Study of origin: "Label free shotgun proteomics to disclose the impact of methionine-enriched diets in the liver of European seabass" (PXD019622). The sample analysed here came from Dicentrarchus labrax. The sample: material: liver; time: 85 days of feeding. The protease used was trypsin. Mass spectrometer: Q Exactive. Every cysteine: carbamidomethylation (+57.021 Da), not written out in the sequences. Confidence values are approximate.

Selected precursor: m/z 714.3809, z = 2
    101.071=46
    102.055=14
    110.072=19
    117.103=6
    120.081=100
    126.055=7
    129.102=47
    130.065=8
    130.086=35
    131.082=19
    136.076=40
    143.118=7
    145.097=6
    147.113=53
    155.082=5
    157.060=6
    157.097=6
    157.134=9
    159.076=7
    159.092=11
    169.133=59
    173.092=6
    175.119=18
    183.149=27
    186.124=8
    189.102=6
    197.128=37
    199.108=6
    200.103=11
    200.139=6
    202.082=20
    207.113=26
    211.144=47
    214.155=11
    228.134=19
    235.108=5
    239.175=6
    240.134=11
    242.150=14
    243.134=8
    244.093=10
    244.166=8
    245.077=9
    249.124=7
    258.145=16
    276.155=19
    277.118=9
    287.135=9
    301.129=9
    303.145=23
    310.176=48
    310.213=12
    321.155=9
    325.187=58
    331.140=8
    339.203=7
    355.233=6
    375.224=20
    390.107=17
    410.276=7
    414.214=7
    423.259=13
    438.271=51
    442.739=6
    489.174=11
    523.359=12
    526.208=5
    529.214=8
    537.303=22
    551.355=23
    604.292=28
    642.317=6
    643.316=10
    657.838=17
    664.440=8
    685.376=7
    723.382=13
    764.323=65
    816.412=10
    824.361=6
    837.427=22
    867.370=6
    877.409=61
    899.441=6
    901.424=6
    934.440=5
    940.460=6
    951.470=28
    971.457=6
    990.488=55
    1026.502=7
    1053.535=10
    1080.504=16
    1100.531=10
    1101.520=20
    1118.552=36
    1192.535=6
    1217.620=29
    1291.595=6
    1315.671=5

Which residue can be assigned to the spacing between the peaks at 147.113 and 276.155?
Peak-to-peak difference 129.042; matches glutamate (E), residue mass 129.043.

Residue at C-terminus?
K = lysine.

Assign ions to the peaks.
y(1) 147.113 | y(2) 276.155 | y(3) 375.224 | y(6) 604.292 | y(7) 764.323 | y(8) 877.409 | y(9) 990.488 | y(10) 1118.552 | y(11) 1217.620 | y(12)(2+) 657.838 | b(2) 211.144 | b(3) 310.213 | b(4) 438.271 | b(5) 551.355 | b(6) 664.440 | b(10) 1053.535 | y(1)-18 129.102 | y(1)-17 130.086 | y(2)-18 258.145 | y(10)-18 1100.531 | y(10)-17 1101.520 | a(2) 183.149 | a(4) 410.276 | a(5) 523.359 | int(PVQ) 325.187 | int(QLL) 355.233 | int(CGGD) 390.107 | immonium Q 101.071 | immonium E 102.055

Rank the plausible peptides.
* IPVQLLCGGDVEK (confident, 99%)
Likely interfering peptide: GGSFENNWNIYK/2 at m/z 714.83, with b(3) 202.082 | y(2) 310.176 | y(3) 423.259 | y(4) 537.303 | y(5) 723.382 | y(6) 837.427 | y(7) 951.470 | y(8) 1080.504